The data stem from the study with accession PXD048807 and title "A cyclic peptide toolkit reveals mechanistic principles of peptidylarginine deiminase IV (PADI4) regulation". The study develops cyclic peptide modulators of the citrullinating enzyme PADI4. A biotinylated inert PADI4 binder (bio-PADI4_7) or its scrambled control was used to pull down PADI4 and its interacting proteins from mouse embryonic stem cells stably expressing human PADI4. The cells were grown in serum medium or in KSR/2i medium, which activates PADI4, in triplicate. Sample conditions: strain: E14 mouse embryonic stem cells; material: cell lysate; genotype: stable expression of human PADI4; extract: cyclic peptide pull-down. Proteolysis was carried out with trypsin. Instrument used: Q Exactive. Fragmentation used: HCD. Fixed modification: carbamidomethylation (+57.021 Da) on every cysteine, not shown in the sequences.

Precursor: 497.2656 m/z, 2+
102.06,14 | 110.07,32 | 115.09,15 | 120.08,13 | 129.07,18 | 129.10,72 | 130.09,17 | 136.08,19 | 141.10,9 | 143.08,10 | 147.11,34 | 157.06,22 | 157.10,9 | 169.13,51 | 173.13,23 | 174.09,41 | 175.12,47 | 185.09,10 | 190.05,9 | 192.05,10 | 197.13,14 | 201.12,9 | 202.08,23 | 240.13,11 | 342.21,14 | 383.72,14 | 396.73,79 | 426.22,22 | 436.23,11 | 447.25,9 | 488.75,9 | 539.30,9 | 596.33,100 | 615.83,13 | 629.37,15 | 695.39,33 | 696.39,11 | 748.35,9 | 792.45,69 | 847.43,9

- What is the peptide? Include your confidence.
  NSPVGINHR - secure

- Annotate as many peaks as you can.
  596.33 [y5]; 396.73 [y7^2+]; 129.10 [int VG-28]; 792.45 [y7]; 169.13 [int PV-28]; 175.12 [y1]; 174.09 [a2]; 695.39 [y6]; 110.07 [imm H]; 202.08 [b2]; 426.22 [y3]; 197.13 [int PV]; 185.09 [int SP]; 539.30 [y4]; 157.10 [int VG]; 488.75 [prec-17^2+]

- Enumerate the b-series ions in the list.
  b2.

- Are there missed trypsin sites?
  No missed cleavages.